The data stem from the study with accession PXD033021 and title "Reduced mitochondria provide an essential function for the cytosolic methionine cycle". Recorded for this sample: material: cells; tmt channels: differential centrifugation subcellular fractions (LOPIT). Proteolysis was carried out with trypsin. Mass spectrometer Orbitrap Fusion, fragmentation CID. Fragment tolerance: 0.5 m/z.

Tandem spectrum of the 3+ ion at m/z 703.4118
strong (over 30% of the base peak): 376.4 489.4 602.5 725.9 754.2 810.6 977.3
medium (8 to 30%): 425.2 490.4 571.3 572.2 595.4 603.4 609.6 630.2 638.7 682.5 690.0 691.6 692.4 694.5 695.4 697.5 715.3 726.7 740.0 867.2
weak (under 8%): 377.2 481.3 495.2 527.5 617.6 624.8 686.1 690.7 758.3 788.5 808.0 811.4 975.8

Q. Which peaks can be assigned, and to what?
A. {"y_1 +K[+229.1629]": 376.4, "y_2 +I": 489.4, "y_3 +L": 602.5, "y_9 2+": 624.8, "b_8 2+": 595.4, "b_9 2+ +S": 638.7, "b_11 2+ +MV": 754.2, "b_12 2+ +L": 810.6, "b_13 2+ +I": 867.2, "parent-H2O 3+": 697.5, "y_1 13C": 377.2, "y_2 13C": 490.4, "y_3 13C": 603.4}

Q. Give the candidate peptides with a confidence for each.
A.
1) [+229.1629]-TFRPEEISSMVLIK[+229.1629], 99%

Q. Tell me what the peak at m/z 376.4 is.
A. m/z 376.4 represents y_1, namely the last residue (K), charge 1+.

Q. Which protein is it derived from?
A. Heat shock cognate 70 kDa protein (PAPYR_3570, A0ABQ8ULX2), residues 117 to 130; the same sequence is also encoded elsewhere (other genes: 1).